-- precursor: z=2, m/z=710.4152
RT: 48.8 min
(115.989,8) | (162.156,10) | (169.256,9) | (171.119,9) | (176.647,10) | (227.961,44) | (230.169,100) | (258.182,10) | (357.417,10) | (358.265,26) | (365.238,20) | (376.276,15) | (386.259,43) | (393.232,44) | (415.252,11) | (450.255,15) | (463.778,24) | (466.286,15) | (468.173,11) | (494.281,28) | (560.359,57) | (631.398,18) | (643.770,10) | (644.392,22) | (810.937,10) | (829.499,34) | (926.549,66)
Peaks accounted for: y1 +K(tmt) = 376.276, y3 +PS = 560.359, y4 +A = 631.398, y6 +PT = 829.499, y6^2 = 415.252, y7 +P = 926.549, y7^2 = 463.778, b1 +(tmt)-Y = 393.232, b2 +T = 494.281, y1-H2O = 358.265, a1 = 365.238, a2 = 466.286, whole tag = 230.169
Proposed peptides:
1) (tmt)-YTPPTAPSK(tmt) (0.99)
Elemental formula: C60[13C]8H108N12[15N]2O18 | Monoisotopic mass: 1418.8175 Da | Intensity explained: 67% | Source protein: Cyclin-dependent kinase 12 (Cdk12, Q9VP22) | Protein positions: 183-191 | Taxon: Drosophila melanogaster | Residues the ladder does not order: P4-T5, P7-S8

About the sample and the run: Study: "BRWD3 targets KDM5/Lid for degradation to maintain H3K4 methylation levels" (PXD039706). This one is from Drosophila melanogaster. The sample: material: embryos; time: 18-24 h after egg laying; extract: anti-HA immunoprecipitation; mixed conditions: BRWD3-HA IP and Oregon-R control IP, 3 replicates each. Enzyme used for proteolysis: trypsin. The measurements used Orbitrap Fusion as the mass spectrometer and HCD for fragmentation.